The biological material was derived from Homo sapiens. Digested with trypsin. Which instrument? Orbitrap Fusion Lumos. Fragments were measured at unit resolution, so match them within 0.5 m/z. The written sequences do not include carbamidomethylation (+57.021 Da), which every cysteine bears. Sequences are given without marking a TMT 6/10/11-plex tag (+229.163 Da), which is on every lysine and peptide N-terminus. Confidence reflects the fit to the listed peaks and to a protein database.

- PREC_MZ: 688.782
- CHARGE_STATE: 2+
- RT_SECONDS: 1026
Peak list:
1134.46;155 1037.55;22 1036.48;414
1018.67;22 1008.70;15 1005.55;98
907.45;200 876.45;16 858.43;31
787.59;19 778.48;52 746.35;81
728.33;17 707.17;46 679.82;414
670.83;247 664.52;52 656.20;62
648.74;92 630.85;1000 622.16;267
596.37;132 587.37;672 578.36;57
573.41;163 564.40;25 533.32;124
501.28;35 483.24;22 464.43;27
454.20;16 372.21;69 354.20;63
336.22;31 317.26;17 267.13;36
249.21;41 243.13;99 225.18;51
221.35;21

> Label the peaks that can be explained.
| m/z | ion |
|---|---|
| 243.13 | y2 +HS |
| 372.21 | y3 +E |
| 501.28 | y4 +E |
| 746.35 | y7 +SSA |
| 317.26 | b1 +S |
| 464.43 | b2 +F |
| 876.45 | b6 |
| 1005.55 | b7 +E |
| 1134.46 | b8 +E |
| 225.18 | y2-18 |
| 354.20 | y3-18 |
| 483.24 | y4-18 |
| 728.33 | y7-18 |
| 533.32 | b3-98 |
| 778.48 | b6-98 |
| 858.43 | b6-18 |
| 907.45 | b7-98 |
| 1036.48 | b8-98 |
| 587.37 | b9-98^2 |
| 679.82 | prec-18^2 |
| 1037.55 | b8-98 13C |

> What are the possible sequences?
SFS[Phospho]SSAEEHS
How sure: high